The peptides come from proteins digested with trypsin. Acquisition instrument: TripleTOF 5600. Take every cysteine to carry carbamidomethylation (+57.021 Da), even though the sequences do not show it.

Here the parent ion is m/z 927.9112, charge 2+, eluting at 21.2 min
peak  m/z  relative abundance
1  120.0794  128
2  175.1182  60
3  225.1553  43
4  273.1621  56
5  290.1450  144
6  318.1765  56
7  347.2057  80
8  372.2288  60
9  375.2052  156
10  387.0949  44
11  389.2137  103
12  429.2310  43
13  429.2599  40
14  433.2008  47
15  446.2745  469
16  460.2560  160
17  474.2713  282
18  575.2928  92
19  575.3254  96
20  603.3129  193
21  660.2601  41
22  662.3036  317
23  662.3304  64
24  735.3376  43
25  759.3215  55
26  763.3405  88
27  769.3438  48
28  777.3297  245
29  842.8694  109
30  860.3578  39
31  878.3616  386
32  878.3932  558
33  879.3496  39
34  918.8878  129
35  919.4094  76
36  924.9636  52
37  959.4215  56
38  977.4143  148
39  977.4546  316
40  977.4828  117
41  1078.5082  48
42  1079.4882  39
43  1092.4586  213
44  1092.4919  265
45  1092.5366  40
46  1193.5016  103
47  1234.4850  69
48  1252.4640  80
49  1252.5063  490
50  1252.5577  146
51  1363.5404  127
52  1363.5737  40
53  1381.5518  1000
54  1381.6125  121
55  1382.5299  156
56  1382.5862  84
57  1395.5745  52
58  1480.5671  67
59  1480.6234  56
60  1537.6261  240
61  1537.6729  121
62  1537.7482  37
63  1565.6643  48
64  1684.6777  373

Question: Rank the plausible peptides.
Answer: GLFGVECDVTDSDAVDR
How sure: very high
Other candidates: -

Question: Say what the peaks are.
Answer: Imm-F (120.0794); y1 (175.1182); y2 (290.1450); b3 (318.1765); a4 (347.2057); b4 (375.2052); y3 (389.2137); FGVE internal (433.2008); a5 (446.2745); y4 (460.2560); b5 (474.2713); y5 (575.2928); a6 (575.3254); b6 (603.3129); y6 (662.3036); y7-H2O (759.3215); b7 (763.3405); y14 2+ (769.3438); y7 (777.3297); y15 2+ (842.8694); b8-H2O (860.3578); b8 (878.3616); y8 (878.3932); p-H2O 2+ (918.8878); p-NH3 2+ (919.4094); b9-H2O (959.4215); b9 (977.4546); b10 (1078.5082); y10 (1092.4919); b11 (1193.5016); y11-H2O (1234.4850); y11 (1252.5063); y12-H2O (1363.5404); y12 (1381.5518); b13 (1395.5745); y13 (1480.6234); y14 (1537.6261); a15 (1537.6729); b15 (1565.6643); y15 (1684.6777)

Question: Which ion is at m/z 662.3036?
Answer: The peak at m/z 662.3036 is the ion y6, which here means the last 6 residues (SDAVDR), charge 1+.

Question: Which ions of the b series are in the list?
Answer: b3, b4, b5, b6, b7, b8, b9, b10, b11, b13 and b15.